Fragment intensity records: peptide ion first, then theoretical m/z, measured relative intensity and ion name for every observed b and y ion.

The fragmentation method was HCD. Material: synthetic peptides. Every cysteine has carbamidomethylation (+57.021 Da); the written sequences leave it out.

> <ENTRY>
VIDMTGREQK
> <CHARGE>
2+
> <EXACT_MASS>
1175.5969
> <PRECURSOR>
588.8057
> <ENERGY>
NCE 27
Ion m/z | norm. int. | ion
--- | --- | ---
147.113 | 62 | y1
213.160 | 319 | b2
275.171 | 74 | y2
328.187 | 317 | b3
425.216 | 126 | y7++
459.227 | 17 | b4
482.729 | 344 | y8++
515.753 | 15 | b9++
539.271 | 312 | y9++
560.275 | 10 | b5
617.337 | 155 | y5
718.384 | 255 | y6
773.397 | 15 | b7
849.425 | 216 | y7
902.440 | 140 | b8
964.452 | 999 | y8
1030.499 | 75 | b9
1077.536 | 49 | y9
$$$$

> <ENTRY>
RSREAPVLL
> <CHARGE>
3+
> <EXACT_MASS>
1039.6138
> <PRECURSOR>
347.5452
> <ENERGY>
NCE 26
Ion m/z | norm. int. | ion
--- | --- | ---
132.102 | 302 | y1
245.186 | 50 | y2
265.146 | 39 | b4++
300.664 | 147 | b5++
349.191 | 150 | b6++
398.725 | 999 | b7++
455.267 | 381 | b8++
697.374 | 18 | b6
796.442 | 73 | b7
$$$$

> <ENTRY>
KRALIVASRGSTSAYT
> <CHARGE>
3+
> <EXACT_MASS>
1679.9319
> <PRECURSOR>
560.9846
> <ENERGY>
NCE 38
Ion m/z | norm. int. | ion
--- | --- | ---
120.066 | 667 | y1
283.129 | 198 | y2
285.203 | 80 | b2
291.708 | 16 | b5++
341.242 | 12 | b6++
356.240 | 18 | b3
469.325 | 35 | b4
498.327 | 70 | b9++
526.838 | 16 | b10++
570.354 | 26 | b11++
582.409 | 63 | b5
620.878 | 75 | b12++
664.394 | 515 | b13++
681.477 | 41 | b6
699.912 | 999 | b14++
752.514 | 25 | b7
781.444 | 175 | b15++
839.546 | 11 | b8
1000.469 | 8 | y10
$$$$

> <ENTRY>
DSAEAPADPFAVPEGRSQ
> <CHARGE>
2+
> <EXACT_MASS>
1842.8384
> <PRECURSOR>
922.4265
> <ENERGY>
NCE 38
Ion m/z | norm. int. | ion
--- | --- | ---
147.076 | 40 | y1
203.066 | 81 | b2
234.108 | 51 | y2
274.103 | 115 | b3
390.210 | 18 | y3
403.146 | 148 | b4
447.231 | 298 | y4
474.183 | 43 | b5
544.280 | 11 | y10++
576.274 | 25 | y5
637.312 | 14 | y12++
673.326 | 999 | y6
772.395 | 192 | y7
843.432 | 121 | y8
990.500 | 47 | y9
1087.553 | 726 | y10
1202.580 | 32 | y11
1273.617 | 13 | y12
1370.670 | 50 | y13
$$$$

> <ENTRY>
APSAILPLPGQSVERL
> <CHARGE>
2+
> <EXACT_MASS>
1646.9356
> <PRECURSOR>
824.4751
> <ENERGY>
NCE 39
Ion m/z | norm. int. | ion
--- | --- | ---
132.102 | 5 | y1
169.097 | 110 | b2
256.129 | 482 | b3
288.203 | 103 | y2
327.166 | 371 | b4
417.246 | 9 | y3
440.250 | 161 | b5
443.243 | 25 | y8++
516.314 | 17 | y4
553.334 | 18 | b6
603.346 | 32 | y5
731.405 | 14 | y6
788.426 | 34 | y7
885.479 | 287 | y8
998.563 | 55 | y9
1095.616 | 999 | y10
1208.700 | 242 | y11
1321.784 | 57 | y12
1392.821 | 15 | y13
1479.853 | 42 | y14
$$$$